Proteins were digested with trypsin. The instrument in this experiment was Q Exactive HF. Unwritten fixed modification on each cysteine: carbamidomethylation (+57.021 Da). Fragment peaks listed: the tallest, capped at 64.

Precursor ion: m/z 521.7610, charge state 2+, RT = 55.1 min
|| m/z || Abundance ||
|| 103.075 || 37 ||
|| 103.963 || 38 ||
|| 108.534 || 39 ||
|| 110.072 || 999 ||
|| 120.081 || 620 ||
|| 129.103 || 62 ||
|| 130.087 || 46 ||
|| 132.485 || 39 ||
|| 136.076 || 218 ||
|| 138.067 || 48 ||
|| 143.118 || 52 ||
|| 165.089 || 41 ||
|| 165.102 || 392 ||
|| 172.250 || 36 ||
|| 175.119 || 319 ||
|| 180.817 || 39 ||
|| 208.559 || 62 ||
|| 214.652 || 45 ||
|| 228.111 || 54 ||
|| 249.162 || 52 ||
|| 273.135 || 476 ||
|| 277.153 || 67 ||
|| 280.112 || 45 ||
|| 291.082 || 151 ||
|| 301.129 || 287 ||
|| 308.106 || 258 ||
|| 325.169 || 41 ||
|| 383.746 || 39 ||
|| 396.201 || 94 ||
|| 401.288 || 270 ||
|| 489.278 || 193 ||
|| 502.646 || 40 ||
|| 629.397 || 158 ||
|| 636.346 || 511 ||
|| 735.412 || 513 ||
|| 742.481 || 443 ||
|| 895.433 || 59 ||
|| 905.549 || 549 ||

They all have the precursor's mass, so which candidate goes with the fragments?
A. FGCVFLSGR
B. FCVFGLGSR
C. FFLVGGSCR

It is B, FCVFGLGSR. Number of matched b and y ions: 2 for A, 5 for B and 2 for C.

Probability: 99%
Peak identities:
m/z 120.081: Imm-F
m/z 175.119: y1
m/z 280.112: a2
m/z 308.106: b2
m/z 489.278: y5
m/z 636.346: y6
m/z 735.412: y7